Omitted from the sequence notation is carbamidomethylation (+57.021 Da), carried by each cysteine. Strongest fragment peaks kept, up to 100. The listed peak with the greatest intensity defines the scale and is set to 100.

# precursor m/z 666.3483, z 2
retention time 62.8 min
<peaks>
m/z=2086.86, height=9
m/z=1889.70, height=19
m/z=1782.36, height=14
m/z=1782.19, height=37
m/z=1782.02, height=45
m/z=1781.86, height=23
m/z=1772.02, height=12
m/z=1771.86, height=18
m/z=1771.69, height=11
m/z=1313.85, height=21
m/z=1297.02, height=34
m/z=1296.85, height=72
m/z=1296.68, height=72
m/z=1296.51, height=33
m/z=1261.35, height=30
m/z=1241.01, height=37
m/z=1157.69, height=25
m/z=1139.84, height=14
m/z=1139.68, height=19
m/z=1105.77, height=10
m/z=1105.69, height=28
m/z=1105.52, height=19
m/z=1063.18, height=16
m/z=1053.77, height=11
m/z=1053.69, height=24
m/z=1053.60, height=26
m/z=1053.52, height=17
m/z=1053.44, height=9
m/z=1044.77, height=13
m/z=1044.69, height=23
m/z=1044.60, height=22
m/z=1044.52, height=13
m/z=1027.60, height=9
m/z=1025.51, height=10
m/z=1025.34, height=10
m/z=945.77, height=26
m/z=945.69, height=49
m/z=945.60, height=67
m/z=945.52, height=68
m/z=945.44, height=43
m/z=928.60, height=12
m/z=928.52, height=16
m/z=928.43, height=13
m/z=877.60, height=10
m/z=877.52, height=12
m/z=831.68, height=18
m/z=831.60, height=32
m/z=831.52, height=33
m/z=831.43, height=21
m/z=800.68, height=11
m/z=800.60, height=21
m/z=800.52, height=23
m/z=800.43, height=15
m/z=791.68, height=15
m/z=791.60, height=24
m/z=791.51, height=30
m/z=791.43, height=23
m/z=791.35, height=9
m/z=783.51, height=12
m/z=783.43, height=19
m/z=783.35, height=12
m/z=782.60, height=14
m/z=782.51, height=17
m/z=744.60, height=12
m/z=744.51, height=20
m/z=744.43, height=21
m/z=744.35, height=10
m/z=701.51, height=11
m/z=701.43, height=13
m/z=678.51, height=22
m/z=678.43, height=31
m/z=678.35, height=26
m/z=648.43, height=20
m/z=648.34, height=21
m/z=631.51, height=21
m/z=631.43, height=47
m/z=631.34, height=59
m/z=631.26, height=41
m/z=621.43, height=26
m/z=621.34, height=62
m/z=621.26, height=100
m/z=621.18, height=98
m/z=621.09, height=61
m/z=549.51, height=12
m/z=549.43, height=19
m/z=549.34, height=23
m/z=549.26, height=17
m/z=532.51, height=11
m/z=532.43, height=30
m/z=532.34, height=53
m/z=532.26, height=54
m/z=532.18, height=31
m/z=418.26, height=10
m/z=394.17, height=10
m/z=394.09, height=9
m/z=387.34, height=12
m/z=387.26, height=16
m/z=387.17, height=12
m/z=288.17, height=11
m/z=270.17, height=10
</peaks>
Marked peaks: 418.26 = y3 +ENR, 532.26 = y4 +N, 631.34 = y5 +V, 744.43 = y6 +L, 831.52 = y7 +S, 945.52 = y8 +N, 1044.69 = y9 +V, 288.17 = b3 +SSL, 387.26 = b4 +V, 701.43 = b7 +NSL, 800.52 = b8 +V, 928.52 = y8-NH3, 1027.60 = y9-NH3, 270.17 = b3-H2O, 782.51 = b8-H2O, 783.43 = b8-NH3, 1025.51 = b10-H2O, 1139.68 = b11-H2O or y10-H2O, 1157.69 = y10 or b11
Rank 1: SSLVNSLVNENR
Match probability: 0.90
Could also be: n/a
Chemical formula: C54H94N18O21
Explained intensity: 18%
Order taken from the database: S1-L3, E10-R12

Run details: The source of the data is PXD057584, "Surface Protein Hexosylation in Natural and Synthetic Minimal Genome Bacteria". Species in the dataset: Mycoplasmoides genitalium G37 and Mycoplasma mycoides subsp. capri str. GM12. Protein cleavage by trypsin. Data acquired on LTQ Orbitrap Velos Pro. The fragment scans are low resolution (about ±0.5 m/z).